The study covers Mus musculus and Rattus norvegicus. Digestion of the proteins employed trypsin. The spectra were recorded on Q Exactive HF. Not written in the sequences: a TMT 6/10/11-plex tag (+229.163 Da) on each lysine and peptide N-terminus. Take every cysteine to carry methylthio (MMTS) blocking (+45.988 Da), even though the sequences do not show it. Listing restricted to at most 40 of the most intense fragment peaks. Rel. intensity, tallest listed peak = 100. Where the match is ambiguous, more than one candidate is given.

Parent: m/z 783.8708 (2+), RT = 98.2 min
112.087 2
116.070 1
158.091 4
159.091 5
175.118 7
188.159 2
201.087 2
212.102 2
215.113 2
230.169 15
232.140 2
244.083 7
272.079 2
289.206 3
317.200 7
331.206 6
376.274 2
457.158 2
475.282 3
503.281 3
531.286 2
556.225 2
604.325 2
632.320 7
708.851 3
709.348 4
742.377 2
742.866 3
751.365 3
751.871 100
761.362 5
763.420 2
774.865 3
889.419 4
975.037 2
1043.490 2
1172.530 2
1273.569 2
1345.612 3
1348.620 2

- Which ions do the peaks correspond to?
  175.12 [y1], 232.14 [y2], 331.21 [y3], 531.29 [y5], 317.20 [b1], 503.28 [b2], 632.32 [b3], 761.36 [b4], 889.42 [b5], 158.09 [y1-NH3], 215.11 [y2-NH3], 742.38 [y7-CH4SO], 1043.49 [b7-CH4SO], 1172.53 [b8-CH4SO], 289.21 [a1], 475.28 [a2], 604.33 [a3], 751.87 [precursor-CH4SO²⁺], 774.87 [precursor-H2O²⁺], 112.09 [Imm-R-NH3], 159.09 [Imm-W], 230.17 [intact tag]

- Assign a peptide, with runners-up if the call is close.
  SWEEQM(ox)AEVGR (confidence 0.99)

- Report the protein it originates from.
  Transcription factor A, mitochondrial (Tfam, P40630, Mus musculus), residues 216 to 226 (shared; other genes: 1).

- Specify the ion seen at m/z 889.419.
  Identity of m/z 889.419: b5 - the first 5 residues (SWEEQ), charge 1+.

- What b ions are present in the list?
  b1, b2, b3, b4 and b5.